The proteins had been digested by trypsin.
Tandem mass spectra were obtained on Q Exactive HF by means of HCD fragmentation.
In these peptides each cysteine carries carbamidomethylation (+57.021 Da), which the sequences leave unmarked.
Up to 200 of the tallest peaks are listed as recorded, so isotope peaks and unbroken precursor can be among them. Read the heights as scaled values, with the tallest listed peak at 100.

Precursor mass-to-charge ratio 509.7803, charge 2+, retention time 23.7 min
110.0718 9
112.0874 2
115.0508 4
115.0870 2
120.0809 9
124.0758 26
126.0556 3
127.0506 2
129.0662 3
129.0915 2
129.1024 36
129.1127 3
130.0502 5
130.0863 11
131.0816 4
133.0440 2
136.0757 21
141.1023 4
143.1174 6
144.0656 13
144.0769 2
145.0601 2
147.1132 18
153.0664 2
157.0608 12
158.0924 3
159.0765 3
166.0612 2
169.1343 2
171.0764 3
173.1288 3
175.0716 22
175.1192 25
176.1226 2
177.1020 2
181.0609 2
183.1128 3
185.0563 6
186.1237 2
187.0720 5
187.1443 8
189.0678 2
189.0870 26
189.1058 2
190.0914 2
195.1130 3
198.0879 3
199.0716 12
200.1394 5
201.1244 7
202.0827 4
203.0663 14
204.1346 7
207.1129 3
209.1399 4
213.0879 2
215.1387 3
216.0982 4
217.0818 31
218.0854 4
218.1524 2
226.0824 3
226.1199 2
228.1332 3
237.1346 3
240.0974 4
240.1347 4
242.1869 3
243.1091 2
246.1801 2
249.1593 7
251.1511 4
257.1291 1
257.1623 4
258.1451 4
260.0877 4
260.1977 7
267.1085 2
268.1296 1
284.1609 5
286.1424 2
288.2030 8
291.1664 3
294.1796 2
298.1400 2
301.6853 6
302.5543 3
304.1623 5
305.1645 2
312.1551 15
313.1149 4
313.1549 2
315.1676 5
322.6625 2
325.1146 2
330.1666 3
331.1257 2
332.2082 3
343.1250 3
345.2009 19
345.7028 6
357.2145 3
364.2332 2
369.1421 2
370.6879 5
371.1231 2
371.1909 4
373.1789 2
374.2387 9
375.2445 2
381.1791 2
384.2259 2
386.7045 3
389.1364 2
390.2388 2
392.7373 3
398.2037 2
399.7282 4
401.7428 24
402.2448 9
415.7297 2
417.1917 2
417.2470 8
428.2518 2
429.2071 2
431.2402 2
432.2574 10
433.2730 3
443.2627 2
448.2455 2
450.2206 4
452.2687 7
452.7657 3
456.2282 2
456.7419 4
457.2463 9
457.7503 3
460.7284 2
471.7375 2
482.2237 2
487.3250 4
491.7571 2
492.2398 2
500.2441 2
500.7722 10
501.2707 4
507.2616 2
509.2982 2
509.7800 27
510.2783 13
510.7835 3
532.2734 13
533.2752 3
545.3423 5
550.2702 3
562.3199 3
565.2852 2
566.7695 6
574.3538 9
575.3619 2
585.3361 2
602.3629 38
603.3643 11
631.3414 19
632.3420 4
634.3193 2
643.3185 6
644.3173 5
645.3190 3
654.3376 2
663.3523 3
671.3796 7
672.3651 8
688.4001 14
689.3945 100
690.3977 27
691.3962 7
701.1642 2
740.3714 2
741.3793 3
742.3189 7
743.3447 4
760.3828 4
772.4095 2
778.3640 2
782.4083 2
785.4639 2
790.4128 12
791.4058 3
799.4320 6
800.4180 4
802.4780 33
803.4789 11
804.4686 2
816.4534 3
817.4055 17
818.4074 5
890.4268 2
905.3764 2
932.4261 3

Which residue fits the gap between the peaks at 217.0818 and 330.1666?
A difference of 113.0848 is observed; it matches leucine or isoleucine (L/I), residue mass 113.0841.

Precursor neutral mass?
1017.546 Da. Working: subtract the proton mass 1.00728 from the m/z, then multiply by 2.

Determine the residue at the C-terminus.
R, that is, arginine.

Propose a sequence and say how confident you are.
1) DTLSGLKER (99%)

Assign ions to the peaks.
imm(R-NH3) (112.0874); internal SG-H2O (127.0506); imm(R) (129.1127); internal SG (145.0601); y1-NH3 (158.0924); internal LS-CO (173.1288); y1 (175.1192); y1 13C (176.1226); internal LS-H2O (183.1128); internal TL-CO (187.1443); a2 (189.0870); a2 13C (190.0914); b2-H2O (199.0716); internal LS (201.1244); internal TL (215.1387); b2 (217.0818); b2 13C (218.0854); internal KE-H2O (240.1347); internal LK (242.1869); internal KE (258.1451); y5++ (301.6853); y2 (304.1623); y2 13C (305.1645); b3-H2O (312.1551); b3 (330.1666); y6++ (345.2009); y6++ 13C (345.7028); y7-H2O++ (392.7373); y7++ (401.7428); y7++ 13C (402.2448); internal GLKE (428.2518); y3 (432.2574); y8-H2O++ (443.2627); y8++ (452.2687); prec-H2O++ (500.7722); prec-H2O++ 13C (501.2707); prec++ (509.7800); prec++ 13C (510.2783); prec++ 13C2 (510.7835); y4 (545.3423); y5-NH3 (585.3361); y5 (602.3629); y5 13C (603.3643); y6-H2O (671.3796); y6-NH3 (672.3651); y6 (689.3945); y6 13C (690.3977); y6 13C2 (691.3962); y7 (802.4780); y7 13C (803.4789)

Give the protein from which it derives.
Vesicle-fusing ATPase (GEV33_010984, A0A8J6HBT9), residues 341 to 349.

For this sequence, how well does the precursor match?
Using the theoretical m/z of 509.7800, one obtains an error of +0.6 ppm.

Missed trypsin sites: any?
1 found, after K7.